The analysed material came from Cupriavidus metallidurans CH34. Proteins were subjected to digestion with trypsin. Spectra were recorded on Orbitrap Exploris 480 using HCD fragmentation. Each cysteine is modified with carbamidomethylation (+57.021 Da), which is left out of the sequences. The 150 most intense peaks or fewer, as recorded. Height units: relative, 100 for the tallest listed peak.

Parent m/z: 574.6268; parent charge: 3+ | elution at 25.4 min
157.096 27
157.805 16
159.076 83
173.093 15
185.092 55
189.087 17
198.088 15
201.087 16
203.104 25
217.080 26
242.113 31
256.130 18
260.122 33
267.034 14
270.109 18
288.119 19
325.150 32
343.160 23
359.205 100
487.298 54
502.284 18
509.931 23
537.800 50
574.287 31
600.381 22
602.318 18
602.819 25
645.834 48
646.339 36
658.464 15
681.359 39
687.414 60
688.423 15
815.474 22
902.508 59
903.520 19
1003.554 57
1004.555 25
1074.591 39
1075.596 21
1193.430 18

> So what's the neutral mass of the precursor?
By the relation M = (m/z − 1.00728) × 3, M is 1720.859 Da.

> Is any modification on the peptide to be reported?
No, none to report.

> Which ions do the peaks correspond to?
y3 (359.205), b2 (159.076), y6 (687.414), y8 (902.508), y9 (1003.554), PS internal (185.092), y4 (487.298), y10++ (537.800), y12++ (645.834), y13++ (681.359), y10 (1074.591), y12++ isotope (646.339), b3 (260.122), b3-H2O (242.113), PS-CO internal (157.096), SE internal (217.080), y9 isotope (1004.555), TT internal (203.104), y11++ isotope (602.819), b4-H2O (343.160), y7 (815.474), y5 (600.381), y10 isotope (1075.596), ASE internal (288.119), ASE-H2O internal (270.109), y9++ (502.284), y11++ (602.318), TS internal (189.087), EA internal (201.087), AT internal (173.093), y6 isotope (688.423)

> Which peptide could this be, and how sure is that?
SATTASEATSQSIKPSR
Certainty: 0.99

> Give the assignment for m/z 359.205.
Peak at m/z 359.205, assigned y3: the last 3 residues (PSR), charge 1+.

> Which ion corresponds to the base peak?
The peak at m/z 359.205 is y3: the last 3 residues (PSR), charge 1+.

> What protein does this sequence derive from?
Transcriptional regulator, RpiR family (yebK, Q1LPJ6), residues 292 to 308.